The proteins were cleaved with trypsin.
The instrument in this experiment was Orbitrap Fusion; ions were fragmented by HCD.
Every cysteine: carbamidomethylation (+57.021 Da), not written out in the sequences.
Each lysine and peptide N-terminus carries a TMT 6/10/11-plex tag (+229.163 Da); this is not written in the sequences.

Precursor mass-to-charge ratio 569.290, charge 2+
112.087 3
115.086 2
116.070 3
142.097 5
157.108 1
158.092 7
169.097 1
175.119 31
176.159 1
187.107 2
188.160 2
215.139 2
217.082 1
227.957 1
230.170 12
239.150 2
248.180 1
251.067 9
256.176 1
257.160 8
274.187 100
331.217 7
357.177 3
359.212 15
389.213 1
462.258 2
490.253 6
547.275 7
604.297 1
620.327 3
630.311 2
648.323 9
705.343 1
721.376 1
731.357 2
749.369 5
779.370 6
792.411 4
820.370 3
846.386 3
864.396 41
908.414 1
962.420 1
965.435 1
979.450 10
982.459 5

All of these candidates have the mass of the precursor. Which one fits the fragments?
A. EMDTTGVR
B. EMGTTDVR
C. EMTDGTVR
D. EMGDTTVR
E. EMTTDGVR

Which one? B, EMGTTDVR. Match counts for b and y ions: 7 for A, 10 for B, 8 for C, 8 for D and 8 for E.

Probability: 99%
Annotated peaks: 175.119 (y1), 274.187 (y2), 389.213 (y3), 779.370 (y7), 359.212 (b1), 490.253 (b2), 547.275 (b3), 648.323 (b4), 749.369 (b5), 864.396 (b6), 157.108 (y1-H2O), 158.092 (y1-NH3), 256.176 (y2-H2O), 257.160 (y2-NH3), 630.311 (b4-H2O), 731.357 (b5-H2O), 846.386 (b6-H2O), 331.217 (a1), 462.258 (a2), 620.327 (a4), 721.376 (a5), 217.082 (internal TD), 112.087 (Imm-R-NH3), 230.170 (intact tag)